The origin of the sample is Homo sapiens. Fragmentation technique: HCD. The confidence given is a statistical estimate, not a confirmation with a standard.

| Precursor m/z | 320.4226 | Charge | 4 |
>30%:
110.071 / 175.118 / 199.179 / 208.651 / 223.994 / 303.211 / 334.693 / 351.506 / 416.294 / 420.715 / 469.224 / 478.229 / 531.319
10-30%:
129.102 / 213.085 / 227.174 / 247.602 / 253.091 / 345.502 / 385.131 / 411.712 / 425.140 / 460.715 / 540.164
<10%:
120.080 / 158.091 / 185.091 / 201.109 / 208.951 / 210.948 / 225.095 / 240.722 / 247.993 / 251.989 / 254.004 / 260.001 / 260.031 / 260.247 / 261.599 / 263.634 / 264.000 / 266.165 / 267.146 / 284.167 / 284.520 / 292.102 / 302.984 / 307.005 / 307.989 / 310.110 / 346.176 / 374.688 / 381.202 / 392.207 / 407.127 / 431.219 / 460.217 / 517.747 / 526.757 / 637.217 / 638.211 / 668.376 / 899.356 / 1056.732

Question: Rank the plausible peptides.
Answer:
* ILPDGDHDLKR (confidence 99%)

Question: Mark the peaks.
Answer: 110.071 immonium H, 158.091 y1-NH3, 175.118 y1, 185.091 PD-CO internal, 199.179 a2, 208.651 y3++, 213.085 PD internal, 225.095 DH-CO internal, 227.174 b2, 253.091 DH internal, 266.165 y4++, 303.211 y2, 310.110 GDH internal, 334.693 y5++, 351.506 y9+++, 374.688 b7++, 385.131 PDGD internal, 392.207 y6++, 411.712 y7-H2O++, 416.294 y3, 420.715 y7++, 425.140 DGDH internal, 469.224 y8-H2O++, 478.229 y8++, 517.747 y9-H2O++, 526.757 y9++, 531.319 y4, 637.217 PDGDHD internal, 668.376 y5

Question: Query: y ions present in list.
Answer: y1, y2, y3, y4, y5, y6, y7, y8 and y9.

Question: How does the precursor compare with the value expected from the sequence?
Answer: Expected m/z 320.4255; deviation -9.0 ppm.

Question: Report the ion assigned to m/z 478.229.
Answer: m/z 478.229 is identified as y8++, representing the last 8 residues (DGDHDLKR), charge 2+.